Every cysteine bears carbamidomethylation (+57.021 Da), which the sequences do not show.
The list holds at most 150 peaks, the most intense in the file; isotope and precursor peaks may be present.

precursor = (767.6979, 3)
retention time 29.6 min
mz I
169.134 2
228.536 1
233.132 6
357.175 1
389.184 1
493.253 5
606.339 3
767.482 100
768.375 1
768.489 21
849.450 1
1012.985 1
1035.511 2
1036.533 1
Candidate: M(ox)LQAANHQGGNQGEGSVLGGFGR (toss-up)
Ion assignments:
233.132: a2
493.253: y5
606.339: y6
1035.511: y11
389.184: b3
849.450: y9

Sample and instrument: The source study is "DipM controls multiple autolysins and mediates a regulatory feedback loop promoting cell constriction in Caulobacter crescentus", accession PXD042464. This sample is of Caulobacter vibrioides origin. The sample: strain: NA1000 derivative; material: cells; extract: anti-FLAG co-immunoprecipitation after formaldehyde crosslinking. Peptides were generated by digestion with trypsin. The instrument was Q Exactive Plus, and the fragmentation method was HCD.